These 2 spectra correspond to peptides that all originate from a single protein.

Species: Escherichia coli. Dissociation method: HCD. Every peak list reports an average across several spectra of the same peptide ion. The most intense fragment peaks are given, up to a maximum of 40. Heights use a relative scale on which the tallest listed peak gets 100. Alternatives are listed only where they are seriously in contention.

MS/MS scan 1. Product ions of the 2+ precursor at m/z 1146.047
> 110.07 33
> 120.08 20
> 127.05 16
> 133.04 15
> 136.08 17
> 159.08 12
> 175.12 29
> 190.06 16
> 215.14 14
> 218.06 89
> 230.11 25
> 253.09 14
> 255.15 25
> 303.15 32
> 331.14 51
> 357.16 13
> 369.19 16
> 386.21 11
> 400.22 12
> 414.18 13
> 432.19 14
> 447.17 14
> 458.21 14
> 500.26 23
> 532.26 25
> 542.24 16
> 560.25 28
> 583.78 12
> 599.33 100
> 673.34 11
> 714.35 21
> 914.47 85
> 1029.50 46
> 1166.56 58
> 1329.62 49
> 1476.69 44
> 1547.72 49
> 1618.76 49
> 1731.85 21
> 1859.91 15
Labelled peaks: 175.12 (y1), 386.21 (y3), 500.26 (y4), 599.33 (y5), 714.35 (y6), 914.47 (y8), 1029.50 (y9), 1166.56 (y10), 583.78 (y10++), 1329.62 (y11), 1476.69 (y12), 1547.72 (y13), 1618.76 (y14), 1731.85 (y15), 1859.91 (y17), 218.06 (b2), 331.14 (b3), 432.19 (b4), 560.25 (b6), 673.34 (b7), 255.15 (y2-NH3), 369.19 (y3-NH3), 414.18 (b4-H2O), 542.24 (b6-H2O), 133.04 (a1), 190.06 (a2), 303.15 (a3), 532.26 (a6), 159.08 (internal-TG), 215.14 (internal-IT), 230.11 (internal-TGA), 253.09 (internal-HD), 110.07 (H immonium), 120.08 (F immonium), 136.08 (Y immonium)
Best match: C(cam)GITGALAAFYHDSLDVNNPR (99%)

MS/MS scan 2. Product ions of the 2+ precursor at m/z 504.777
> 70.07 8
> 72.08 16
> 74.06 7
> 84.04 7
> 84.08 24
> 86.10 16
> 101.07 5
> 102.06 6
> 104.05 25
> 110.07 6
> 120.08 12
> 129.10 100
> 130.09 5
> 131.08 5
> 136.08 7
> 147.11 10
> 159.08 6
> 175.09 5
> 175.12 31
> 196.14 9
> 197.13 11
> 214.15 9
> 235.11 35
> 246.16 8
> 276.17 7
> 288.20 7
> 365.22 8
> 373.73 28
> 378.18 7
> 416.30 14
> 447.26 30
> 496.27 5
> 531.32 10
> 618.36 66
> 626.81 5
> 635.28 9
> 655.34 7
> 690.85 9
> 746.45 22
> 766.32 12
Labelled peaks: 175.12 (y1), 416.30 (y3), 531.32 (y4), 618.36 (y5), 746.45 (y6), 373.73 (y6++), 447.26 (y7++), 365.22 (y6-NH3++), 235.11 (a2), 496.27 (p-NH3++), 276.17 (internal-FK), 84.08 (K-NH3 immonium), 86.10 (L/I immonium), 120.08 (F immonium)
Best match: DFKSDIKR (99%)

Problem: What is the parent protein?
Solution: Citrate synthase (gltA, P0ABH7).

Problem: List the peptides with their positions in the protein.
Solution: CGITGALAAFYHDSLDVNNPR (136-156), DFKSDIKR (420-427).

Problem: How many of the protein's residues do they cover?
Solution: 7%, that is 29 of 427 residues.